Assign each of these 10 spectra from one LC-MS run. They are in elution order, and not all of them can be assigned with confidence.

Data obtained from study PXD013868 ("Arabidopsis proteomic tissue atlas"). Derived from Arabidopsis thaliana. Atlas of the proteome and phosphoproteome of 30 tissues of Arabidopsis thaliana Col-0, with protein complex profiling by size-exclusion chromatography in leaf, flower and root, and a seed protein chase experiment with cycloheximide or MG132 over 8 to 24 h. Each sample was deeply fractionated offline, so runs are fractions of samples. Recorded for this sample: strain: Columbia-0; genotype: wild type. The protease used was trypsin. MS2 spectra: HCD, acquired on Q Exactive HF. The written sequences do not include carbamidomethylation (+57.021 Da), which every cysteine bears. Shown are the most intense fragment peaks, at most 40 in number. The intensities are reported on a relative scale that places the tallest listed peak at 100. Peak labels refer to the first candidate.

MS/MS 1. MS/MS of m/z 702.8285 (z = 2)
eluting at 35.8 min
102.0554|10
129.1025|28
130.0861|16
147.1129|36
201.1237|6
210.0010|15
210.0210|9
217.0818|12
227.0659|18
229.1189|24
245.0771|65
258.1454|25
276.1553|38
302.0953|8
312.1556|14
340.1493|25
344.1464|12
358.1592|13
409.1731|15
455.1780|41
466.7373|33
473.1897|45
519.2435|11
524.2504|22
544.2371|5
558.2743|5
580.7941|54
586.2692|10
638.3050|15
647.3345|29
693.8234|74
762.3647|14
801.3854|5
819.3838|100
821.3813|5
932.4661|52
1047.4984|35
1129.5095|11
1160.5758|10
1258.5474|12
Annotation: 819.3838 is y7, 693.8234 is precursor-H2O++, 245.0771 is b2, 580.7941 is y10++, 932.4661 is y8, 473.1897 is b4, 455.1780 is b4-H2O, 276.1553 is y2, 147.1129 is y1, 1047.4984 is y9, 466.7373 is y8++, 647.3345 is y5, 129.1025 is y1-H2O, 258.1454 is y2-H2O, 340.1493 is b3-H2O, 229.1189 is DL internal, 524.2504 is y9++, 227.0659 is b2-H2O, 130.0861 is y1-NH3, 638.3050 is y11++, 762.3647 is y6, 358.1592 is b3, 344.1464 is DLD internal, 217.0818 is a2, 1258.5474 is b11, 519.2435 is y4, 1129.5095 is b10, 102.0554 is a1, 1160.5758 is y10, 586.2692 is b5, 201.1237 is DL-CO internal, 801.3854 is y7-H2O, 558.2743 is a5
Best candidate: EDLDLGDKNEEK
Certainty: 99%
Modifications: none | Formula: C57H93N15O26 | Order not shown by the fragments: N9-E10

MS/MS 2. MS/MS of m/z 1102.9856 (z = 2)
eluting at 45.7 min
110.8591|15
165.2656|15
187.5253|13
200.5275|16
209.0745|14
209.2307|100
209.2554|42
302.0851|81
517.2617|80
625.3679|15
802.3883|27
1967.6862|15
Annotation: 517.2617 is y5, 802.3883 is y8
Best candidate: VSIDPSSENETEDPSTPGESK
Certainty: 60%
Could also be: anything else (confidence 40%)

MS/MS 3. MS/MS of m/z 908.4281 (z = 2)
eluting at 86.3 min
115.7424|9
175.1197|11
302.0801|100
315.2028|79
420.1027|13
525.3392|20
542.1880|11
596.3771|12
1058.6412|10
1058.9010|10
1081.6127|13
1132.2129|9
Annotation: 315.2028 is y3, 525.3392 is y5, 420.1027 is b3, 596.3771 is y6, 542.1880 is b4-CH4SO
Best candidate: [Acetyl]-M[Oxidation]DDWEDEKIAPLPAK
Certainty: 90%
Modifications: acetylation on the N-terminus and oxidation on M1 | Formula: C80H122N18O28S | Order not shown by the fragments: M1-D3, W4-I9, P11-L12, P13-K15

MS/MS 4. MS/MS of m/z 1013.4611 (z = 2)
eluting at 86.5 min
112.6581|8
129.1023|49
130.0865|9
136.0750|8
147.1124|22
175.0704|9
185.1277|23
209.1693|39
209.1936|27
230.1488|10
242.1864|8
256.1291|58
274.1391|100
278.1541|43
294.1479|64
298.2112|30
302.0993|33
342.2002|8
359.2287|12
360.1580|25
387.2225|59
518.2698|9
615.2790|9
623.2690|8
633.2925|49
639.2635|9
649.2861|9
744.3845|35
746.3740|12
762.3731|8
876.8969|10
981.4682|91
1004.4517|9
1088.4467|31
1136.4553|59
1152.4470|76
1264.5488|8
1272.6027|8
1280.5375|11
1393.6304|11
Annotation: 274.1391 is b3, 1152.4470 is y9, 294.1479 is y2, 387.2225 is b4, 256.1291 is b3-H2O, 129.1023 is y1-H2O, 633.2925 is b6, 1088.4467 is y9-CH4SO, 360.1580 is LMD internal, 147.1124 is y1, 359.2287 is a4, 746.3740 is b7, 1393.6304 is y11, 1280.5375 is y10, 876.8969 is y14++, 230.1488 is y2-CH4SO, 1004.4517 is precursor-H2O++, 130.0865 is y1-NH3, 615.2790 is b6-H2O, 175.0704 is b2, 639.2635 is y5, 242.1864 is IK internal
Best candidate: SSVLMDIKPWDDETDM[Oxidation]K
Certainty: 98%
Modifications: oxidation on M16 | Formula: C86H136N20O32S2 | Order not shown by the fragments: M5-D6, P9-D12, E13-D15

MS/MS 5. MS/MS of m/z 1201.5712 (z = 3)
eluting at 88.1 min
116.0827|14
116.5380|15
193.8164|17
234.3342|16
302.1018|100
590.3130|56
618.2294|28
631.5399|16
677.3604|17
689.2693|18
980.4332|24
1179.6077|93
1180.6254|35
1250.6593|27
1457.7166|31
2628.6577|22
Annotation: 1179.6077 is y10, 590.3130 is y10++, 1457.7166 is y26++, 618.2294 is b6, 1250.6593 is y11, 689.2693 is b7
Best candidate: DTTNGEAPENNAQYTTVYVGNLAPEVSQVDLHR
Certainty: 60%
Could also be: anything else (confidence 40%)

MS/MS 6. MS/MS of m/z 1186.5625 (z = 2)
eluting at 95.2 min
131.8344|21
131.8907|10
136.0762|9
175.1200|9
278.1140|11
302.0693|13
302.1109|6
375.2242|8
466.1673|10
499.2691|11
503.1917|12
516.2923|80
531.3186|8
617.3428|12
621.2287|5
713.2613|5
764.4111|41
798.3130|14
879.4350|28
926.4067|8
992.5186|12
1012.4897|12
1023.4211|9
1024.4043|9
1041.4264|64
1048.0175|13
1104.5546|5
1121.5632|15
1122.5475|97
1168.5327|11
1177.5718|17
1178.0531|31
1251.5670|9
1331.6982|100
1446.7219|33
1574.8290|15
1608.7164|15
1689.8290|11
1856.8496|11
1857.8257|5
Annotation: 1331.6982 is y11, 516.2923 is y4, 1041.4264 is b9, 764.4111 is y6, 1446.7219 is y12, 1178.0531 is precursor-NH3++, 879.4350 is y7, 1177.5718 is precursor-H2O++, 1574.8290 is y13, 1608.7164 is b14, 1121.5632 is y9, 798.3130 is b7, 1048.0175 is y18++, 503.1917 is b5-NH3, 992.5186 is y8, 617.3428 is y5, 1012.4897 is y17++, 278.1140 is b2, 499.2691 is y4-NH3, 1856.8496 is b16, 1689.8290 is y14, 1251.5670 is b11, 1024.4043 is b9-NH3, 136.0762 is Imm-Y, 1023.4211 is b9-H2O, 175.1200 is y1, 926.4067 is b8, 1104.5546 is y9-NH3
Best candidate: YNANGYDKDPIEIDFTPPFR
Certainty: 99%
Modifications: none | Formula: C109H154N26O34 | Order not shown by the fragments: Y1-N2, N4-Y6, P10-I11, P17-F19

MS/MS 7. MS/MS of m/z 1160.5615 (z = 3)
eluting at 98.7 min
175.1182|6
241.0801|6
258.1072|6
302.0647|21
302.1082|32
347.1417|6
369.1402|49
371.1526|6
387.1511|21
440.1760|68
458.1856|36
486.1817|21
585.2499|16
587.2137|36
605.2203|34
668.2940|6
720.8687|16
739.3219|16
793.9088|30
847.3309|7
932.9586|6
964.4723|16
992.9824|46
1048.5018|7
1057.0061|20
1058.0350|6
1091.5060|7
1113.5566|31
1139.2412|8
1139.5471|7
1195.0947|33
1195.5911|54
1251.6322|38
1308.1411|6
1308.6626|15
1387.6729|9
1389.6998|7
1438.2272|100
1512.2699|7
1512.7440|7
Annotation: 1438.2272 is y26++, 440.1760 is b4-H2O, 1195.5911 is y22++ iso1, 369.1402 is b3-H2O, 992.9824 is y19++, 1251.6322 is y23++, 458.1856 is b4, 587.2137 is b5-H2O, 605.2203 is b5, 1195.0947 is y22++, 1113.5566 is y21++, 387.1511 is b3, 1057.0061 is y20++, 720.8687 is y13++, 964.4723 is y18++, 1048.5018 is y20-NH3++, 1389.6998 is y25++, 847.3309 is b7-H2O, 1091.5060 is b9, 175.1182 is y1, 258.1072 is EQ internal, 241.0801 is b2-H2O
Best candidate: EEQAM[Oxidation]PYLLYLQGGPGFEGPRPSEASGWIQR
Certainty: 90%
Modifications: oxidation on M5 | Formula: C156H231N41O48S | Order not shown by the fragments: E1-Q3, Y7-L8, G14-E18, G19-Q30

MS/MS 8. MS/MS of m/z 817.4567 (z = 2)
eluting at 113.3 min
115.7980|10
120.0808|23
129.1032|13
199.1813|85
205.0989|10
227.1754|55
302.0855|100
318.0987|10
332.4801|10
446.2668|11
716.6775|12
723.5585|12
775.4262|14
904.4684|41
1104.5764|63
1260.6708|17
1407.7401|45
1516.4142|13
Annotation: 199.1813 is a2, 1104.5764 is y10, 227.1754 is b2, 1407.7401 is y13, 904.4684 is y8, 120.0808 is Imm-F, 1260.6708 is y12, 775.4262 is y7, 129.1032 is y1-H2O, 446.2668 is y4, 205.0989 is FG internal
Best candidate: IIFGVSLEELSGLEK
Certainty: 90%
Modifications: none | Formula: C75H124N16O24 | Order not shown by the fragments: G4-V5, S6-L7, E9-S11, G12-K15

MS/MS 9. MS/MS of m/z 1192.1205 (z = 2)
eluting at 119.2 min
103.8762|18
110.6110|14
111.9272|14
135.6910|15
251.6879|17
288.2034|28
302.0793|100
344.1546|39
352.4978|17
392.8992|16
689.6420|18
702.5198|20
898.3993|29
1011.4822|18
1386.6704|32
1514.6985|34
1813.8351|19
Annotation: 344.1546 is b4, 1514.6985 is y12, 1386.6704 is y11, 898.3993 is y7, 288.2034 is y2, 1011.4822 is y8
Best candidate: NSAAIISLVQFVEIHENDDLR
Certainty: 90%
Modifications: none | Formula: C104H167N29O35 | Order not shown by the fragments: N1-A4, I5-V9, F11-E13, H15-D19, L20-R21

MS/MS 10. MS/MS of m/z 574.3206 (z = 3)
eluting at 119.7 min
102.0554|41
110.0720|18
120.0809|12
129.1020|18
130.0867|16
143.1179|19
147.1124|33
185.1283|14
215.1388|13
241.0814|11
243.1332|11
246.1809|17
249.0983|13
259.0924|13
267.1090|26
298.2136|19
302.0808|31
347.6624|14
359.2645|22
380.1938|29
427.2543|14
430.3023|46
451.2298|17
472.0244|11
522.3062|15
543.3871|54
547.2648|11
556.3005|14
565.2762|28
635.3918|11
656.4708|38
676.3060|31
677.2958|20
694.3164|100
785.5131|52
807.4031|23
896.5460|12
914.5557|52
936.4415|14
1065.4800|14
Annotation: 694.3164 is b6, 543.3871 is y5, 914.5557 is y8, 785.5131 is y7, 430.3023 is y4, 102.0554 is a1, 656.4708 is y6, 147.1124 is y1, 676.3060 is b6-H2O, 380.1938 is b3, 565.2762 is b5, 267.1090 is b2, 807.4031 is b7, 359.2645 is y3, 677.2958 is b6-NH3, 298.2136 is LLA internal, 129.1020 is y1-H2O, 110.0720 is Imm-H, 246.1809 is y2, 451.2298 is b4, 130.0867 is y1-NH3, 936.4415 is b8, 1065.4800 is b9, 427.2543 is ELLA internal, 185.1283 is LA internal, 347.6624 is b6++, 259.0924 is EE internal, 249.0983 is b2-H2O, 215.1388 is EL-CO internal, 896.5460 is y8-H2O, 243.1332 is EL internal, 547.2648 is b5-H2O, 241.0814 is EE-H2O internal
Best candidate: EHLANELEELLALVK
Certainty: 99%
Modifications: none | Formula: C77H129N19O25 | Order not shown by the fragments: E1-H2